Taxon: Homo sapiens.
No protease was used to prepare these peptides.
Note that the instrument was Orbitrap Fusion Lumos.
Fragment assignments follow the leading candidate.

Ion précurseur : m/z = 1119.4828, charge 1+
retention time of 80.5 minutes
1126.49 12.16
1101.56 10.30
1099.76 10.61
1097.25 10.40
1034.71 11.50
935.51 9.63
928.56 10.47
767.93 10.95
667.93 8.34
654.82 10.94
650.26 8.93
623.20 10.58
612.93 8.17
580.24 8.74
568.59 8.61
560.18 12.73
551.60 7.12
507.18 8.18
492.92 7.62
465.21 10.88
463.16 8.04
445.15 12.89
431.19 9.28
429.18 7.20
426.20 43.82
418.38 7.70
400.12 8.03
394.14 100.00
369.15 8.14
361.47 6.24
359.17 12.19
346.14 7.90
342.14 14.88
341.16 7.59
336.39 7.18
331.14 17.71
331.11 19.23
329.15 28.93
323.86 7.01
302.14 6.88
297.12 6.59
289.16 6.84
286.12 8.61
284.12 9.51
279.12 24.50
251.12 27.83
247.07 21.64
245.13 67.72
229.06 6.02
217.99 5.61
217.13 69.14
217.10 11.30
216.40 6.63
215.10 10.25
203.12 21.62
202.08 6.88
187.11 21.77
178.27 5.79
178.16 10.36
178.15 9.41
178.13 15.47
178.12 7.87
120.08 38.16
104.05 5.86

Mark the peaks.
329.15 y2, 426.20 y3, 279.12 b2, 394.14 b3, 580.24 b5, 251.12 a2, 346.14 internal MDV, 359.17 internal NPF, 104.05 M immonium, 120.08 F immonium

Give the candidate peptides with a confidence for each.
FMDVSNPFY (almost certain)